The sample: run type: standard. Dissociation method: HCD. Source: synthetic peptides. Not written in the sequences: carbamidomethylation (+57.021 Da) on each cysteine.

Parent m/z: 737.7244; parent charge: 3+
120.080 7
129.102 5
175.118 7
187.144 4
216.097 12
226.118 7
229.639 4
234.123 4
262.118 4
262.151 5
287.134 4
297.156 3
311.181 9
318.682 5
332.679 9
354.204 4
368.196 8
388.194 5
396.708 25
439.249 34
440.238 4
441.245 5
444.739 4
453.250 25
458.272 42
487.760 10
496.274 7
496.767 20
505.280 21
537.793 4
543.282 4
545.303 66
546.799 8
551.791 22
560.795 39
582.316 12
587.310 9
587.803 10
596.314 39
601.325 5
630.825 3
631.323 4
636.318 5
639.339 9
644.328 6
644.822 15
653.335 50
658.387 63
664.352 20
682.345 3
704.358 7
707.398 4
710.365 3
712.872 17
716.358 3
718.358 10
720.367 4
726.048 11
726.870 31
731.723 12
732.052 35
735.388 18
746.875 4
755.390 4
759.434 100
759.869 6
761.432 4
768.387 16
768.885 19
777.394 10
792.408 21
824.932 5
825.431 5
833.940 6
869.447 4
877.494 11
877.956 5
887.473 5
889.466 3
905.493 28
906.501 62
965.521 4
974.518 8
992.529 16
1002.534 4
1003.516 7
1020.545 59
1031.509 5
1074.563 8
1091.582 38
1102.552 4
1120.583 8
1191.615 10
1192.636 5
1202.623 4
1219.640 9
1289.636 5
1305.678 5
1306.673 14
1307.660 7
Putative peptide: PGRQPQAGLSQANFTLSPVSR [very strong]
Elemental formula: C95H155N31O30 | Monoisotopic mass: 2210.1556 Da | Precursor error: -1.9 ppm | Matched intensity: 82% | Bond coverage: 15 of 20 | Precursor neutral mass: 2210.151 Da
Peak assignments: 120.080: imm(F), 175.118: y1, 216.097: internal-SQ, 226.118: internal-QP, 229.639: y4++, 234.123: internal-NF-CO, 262.118: internal-NF, 262.151: y2, 287.134: internal-SQA, 297.156: internal-PQA, 311.181: b3, 332.679: b6++, 368.196: b7++, 388.194: b8-NH3++, 396.708: b8++, 441.245: y4-NH3, 444.739: b9-NH3++, 453.250: b9++, 458.272: y4, 487.760: b10-H2O++, 496.767: b10++, 545.303: y5, 551.791: b11-H2O++, 560.795: b11++, 587.310: b12-H2O++, 587.803: b12-NH3++, 596.314: b12++, 644.328: b13-H2O++, 644.822: b13-NH3++, 653.335: b13++, 658.387: y6, 664.352: b6, 718.358: b7-NH3, 726.870: b14++, 731.723: prec-H2O+++, 732.052: prec-NH3+++, 735.388: b7, 759.434: y7, 768.387: b15-H2O++, 768.885: b15-NH3++, 777.394: b15++, 792.408: b8, 824.932: b16-H2O++, 825.431: b16-H2O++ iso1, 833.940: b16++, 877.494: a9, 877.956: y17-H2O++, 905.493: b9, 906.501: y8, 974.518: b10-H2O, 992.529: b10, 1002.534: y9-H2O, 1003.516: y9-NH3, 1020.545: y9, 1074.563: y10-NH3, 1091.582: y10, 1120.583: b11, 1191.615: b12, 1202.623: y11-NH3, 1219.640: y11, 1289.636: y12-NH3, 1306.673: y12